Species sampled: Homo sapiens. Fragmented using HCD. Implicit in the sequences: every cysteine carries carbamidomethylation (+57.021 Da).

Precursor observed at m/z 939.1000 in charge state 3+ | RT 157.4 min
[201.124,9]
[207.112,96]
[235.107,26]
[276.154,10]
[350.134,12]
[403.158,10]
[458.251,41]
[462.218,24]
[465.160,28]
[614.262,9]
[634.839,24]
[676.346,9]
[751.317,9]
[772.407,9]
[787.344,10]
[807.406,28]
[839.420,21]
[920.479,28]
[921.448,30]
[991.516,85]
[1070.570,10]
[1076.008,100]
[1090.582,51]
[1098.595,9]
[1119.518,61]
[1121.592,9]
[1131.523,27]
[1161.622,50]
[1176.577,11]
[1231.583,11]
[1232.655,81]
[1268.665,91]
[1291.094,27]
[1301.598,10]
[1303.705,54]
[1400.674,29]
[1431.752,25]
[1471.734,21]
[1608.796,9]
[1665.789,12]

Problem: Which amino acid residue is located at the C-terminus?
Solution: Lysine (K).

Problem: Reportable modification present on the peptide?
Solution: Negative.

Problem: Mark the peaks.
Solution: 276.154 (y2+), 462.218 (y4+), 676.346 (y6+), 839.420 (y7+), 1131.523 (y9+), 1400.674 (y12+), 1471.734 (y13+), 1608.796 (y14+), 1665.789 (y15+), 1076.008 (y19++), 1119.518 (y20++), 1291.094 (y23++), 235.107 (b2+), 350.134 (b3+), 465.160 (b4+), 207.112 (a2+), 201.124 (int LS)

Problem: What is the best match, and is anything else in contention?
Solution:
1) SFDDLSPDCLGHAGLVYEYTLGEEK	confident, 99%

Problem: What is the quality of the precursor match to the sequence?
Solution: The calculated m/z comes out at 939.0971, for an error of +3.1 ppm.

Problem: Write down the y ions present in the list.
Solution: y2, y4, y6, y7, y9, y12, y13, y14, y15, y19, y20 and y23.

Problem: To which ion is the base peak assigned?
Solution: What appears at m/z 1076.008 is y19++, namely the last 19 residues (PDCLGHAGLVYEYTLGEEK), charge 2+.